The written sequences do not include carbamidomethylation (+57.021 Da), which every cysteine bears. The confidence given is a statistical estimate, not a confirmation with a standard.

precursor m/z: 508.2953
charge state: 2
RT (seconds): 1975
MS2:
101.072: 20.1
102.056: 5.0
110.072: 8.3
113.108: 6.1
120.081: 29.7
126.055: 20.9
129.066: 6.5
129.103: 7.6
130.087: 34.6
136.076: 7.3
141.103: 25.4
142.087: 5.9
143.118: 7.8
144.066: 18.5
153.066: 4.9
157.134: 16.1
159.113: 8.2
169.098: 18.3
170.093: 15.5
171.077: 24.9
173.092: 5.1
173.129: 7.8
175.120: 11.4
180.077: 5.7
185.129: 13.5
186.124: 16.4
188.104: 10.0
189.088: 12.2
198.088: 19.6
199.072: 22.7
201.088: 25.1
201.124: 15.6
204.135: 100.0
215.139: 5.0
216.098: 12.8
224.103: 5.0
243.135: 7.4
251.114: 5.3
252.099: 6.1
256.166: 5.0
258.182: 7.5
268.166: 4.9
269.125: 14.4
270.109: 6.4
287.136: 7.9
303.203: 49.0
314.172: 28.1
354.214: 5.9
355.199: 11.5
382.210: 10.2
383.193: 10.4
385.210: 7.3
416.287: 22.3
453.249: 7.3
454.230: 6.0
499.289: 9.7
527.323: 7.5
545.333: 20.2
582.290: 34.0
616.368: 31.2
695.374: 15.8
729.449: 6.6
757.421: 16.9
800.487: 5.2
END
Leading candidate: none found
Neutral mass: 1014.576 Da

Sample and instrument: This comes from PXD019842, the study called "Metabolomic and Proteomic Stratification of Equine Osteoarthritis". Sample species: Equus caballus. Synovial fluid from horses with varying osteoarthritis severity was analysed by label-free proteomics, both native and after ProteoMiner depletion. The study aims to find protein markers that stratify osteoarthritis severity. Experimental condition: material: synovial fluid; extract: native (no depletion). Enzyme used for proteolysis: trypsin. The instrument used was Q Exactive.